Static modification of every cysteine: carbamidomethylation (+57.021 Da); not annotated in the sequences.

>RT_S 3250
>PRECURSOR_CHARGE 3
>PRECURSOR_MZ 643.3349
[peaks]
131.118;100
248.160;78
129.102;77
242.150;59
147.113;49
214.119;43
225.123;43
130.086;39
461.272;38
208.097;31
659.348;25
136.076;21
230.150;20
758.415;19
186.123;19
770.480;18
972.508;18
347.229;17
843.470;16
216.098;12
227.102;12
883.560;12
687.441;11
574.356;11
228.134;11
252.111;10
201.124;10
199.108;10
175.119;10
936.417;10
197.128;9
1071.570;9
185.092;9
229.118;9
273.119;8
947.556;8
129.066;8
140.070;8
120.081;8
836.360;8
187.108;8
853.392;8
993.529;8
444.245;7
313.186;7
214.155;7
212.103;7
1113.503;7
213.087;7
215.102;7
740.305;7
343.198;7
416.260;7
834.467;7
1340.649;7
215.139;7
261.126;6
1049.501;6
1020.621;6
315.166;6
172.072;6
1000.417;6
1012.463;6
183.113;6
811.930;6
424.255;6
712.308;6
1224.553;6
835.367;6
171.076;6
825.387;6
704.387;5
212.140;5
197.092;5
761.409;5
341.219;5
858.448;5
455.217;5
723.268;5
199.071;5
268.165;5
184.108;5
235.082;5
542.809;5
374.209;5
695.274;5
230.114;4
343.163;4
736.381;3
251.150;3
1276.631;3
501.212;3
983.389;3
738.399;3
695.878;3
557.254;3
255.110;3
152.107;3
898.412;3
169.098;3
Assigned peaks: 147.11 [y1+ +K], 248.16 [y2+ +T], 347.23 [y3+ +V], 461.27 [y4+ +N], 574.36 [y5+ +I], 687.44 [y6+ +L], 947.56 [y8+ +LM[Oxidation]], 542.81 [y9++ +H], 736.38 [y13++], 242.15 [b2+ +LQ], 343.20 [b3+ +T], 129.10 [y1-H2O+], 130.09 [y1-NH3+], 230.15 [y2-H2O+], 444.25 [y4-NH3+], 770.48 [y7-CH4SO+], 883.56 [y8-CH4SO+], 1020.62 [y9-CH4SO+], 704.39 [y13-CH4SO++], 225.12 [b2-NH3+], 214.16 [a2+], 255.11 [int(TNG-H2O)], 273.12 [int(TNG)], 315.17 [int(NVT)], 341.22 [int(LIN)], 374.21 [int(LM[Oxidation]L)]
Best match: LQTNGTDNHLM[Oxidation]LINVTK, probability 0.99
Mods: oxidation on M11
Mass error: -0.2 ppm
Cleavages seen: 11 of 16
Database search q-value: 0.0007
From protein: Serine hydroxymethyltransferase (glyA, Q73JA7)
Protein positions: 370-386
Organism: Treponema denticola
Residues whose order the peaks leave open: L1-Q2, G5-N8, L10-M11

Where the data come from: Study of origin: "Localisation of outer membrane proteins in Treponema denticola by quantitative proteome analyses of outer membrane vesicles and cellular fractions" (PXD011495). The sample originates from Treponema denticola ATCC 35405. Sample details: strain: ATCC 35405. The peptides come from proteins digested with trypsin. The data come from Q Exactive.